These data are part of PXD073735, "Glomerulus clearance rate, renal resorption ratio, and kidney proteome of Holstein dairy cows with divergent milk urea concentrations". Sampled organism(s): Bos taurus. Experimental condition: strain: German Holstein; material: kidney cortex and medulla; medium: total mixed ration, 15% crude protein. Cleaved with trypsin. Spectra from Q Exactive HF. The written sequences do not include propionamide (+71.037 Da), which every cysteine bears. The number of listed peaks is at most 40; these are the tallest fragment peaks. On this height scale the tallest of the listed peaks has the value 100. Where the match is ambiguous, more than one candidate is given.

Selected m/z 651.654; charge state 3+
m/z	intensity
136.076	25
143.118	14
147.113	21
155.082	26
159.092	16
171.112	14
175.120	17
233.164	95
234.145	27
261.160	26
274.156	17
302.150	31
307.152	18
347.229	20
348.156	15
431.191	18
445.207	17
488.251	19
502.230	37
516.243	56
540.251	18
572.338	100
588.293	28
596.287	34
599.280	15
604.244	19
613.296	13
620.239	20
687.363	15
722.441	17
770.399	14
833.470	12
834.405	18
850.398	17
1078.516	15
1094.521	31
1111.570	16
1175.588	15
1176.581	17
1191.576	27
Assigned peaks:
147.113  y(1)
234.145  y(2)
347.229  y(3)
572.338  y(5)
687.363  y(6)
850.398  y(7)
1094.521  y(9)
1191.576  y(10)
596.287  y(10)++
261.160  b(2)
233.164  a(2)
155.082  internal PG
302.150  internal PGF
348.156  internal FEA
431.191  internal PGFE
445.207  internal FEAP
502.230  internal PGFEA
599.280  internal PGFEAP
620.239  internal PPFM[+31.9898]D
ID: FLPGFEAPPFM[+31.9898]DPQLSK
Confidence: 90%
PTMs: dioxidation on M11
Matched intensity: 60%
Backbone bonds with an ion: 9 of 16
Source protein: 4-hydroxyphenylpyruvate dioxygenase (HPD, Q5EA20)
Location: 156-172
Neutral mass: 1951.940 Da
Stretches of unproven order: F1-L2, P3-A7, P9-F10, P13-Q14